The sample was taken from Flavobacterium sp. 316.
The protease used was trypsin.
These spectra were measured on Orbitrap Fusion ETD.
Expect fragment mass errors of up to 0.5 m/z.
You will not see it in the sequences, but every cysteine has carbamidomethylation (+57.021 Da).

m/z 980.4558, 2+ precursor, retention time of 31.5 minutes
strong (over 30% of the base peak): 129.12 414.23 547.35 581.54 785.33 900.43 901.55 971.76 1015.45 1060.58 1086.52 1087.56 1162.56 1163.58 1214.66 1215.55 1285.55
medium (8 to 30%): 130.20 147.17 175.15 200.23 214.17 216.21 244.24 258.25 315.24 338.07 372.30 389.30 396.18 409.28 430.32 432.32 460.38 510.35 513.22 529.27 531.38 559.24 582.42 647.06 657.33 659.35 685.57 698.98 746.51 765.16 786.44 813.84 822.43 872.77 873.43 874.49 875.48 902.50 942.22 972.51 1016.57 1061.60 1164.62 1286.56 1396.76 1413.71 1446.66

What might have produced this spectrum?
* SKTDDQAKADDGFATAYR [0.99]

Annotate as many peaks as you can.
175.15 y(1) | 409.28 y(3) | 510.35 y(4) | 581.54 y(5) | 785.33 y(7) | 900.43 y(8) | 1015.45 y(9) | 1086.52 y(10) | 1214.66 y(11) | 1285.55 y(12) | 1413.71 y(13) | 765.16 y(14)^2 | 822.43 y(15)^2 | 216.21 b(2) | 432.32 b(4) | 547.35 b(5) | 746.51 b(7) | 874.49 b(8) | 1060.58 b(10) | 414.23 b(4)-H2O | 529.27 b(5)-H2O | 657.33 b(6)-H2O | 971.76 parent-H2O^2 | 786.44 y(7) 13C | 1016.57 y(9) 13C | 1061.60 b(10) 13C | 1087.56 y(10) 13C | 1215.55 y(11) 13C | 1286.56 y(12) 13C

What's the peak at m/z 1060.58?
The signal at m/z 1060.58 corresponds to b(10), namely the first 10 residues (SKTDDQAKAD), charge 1+.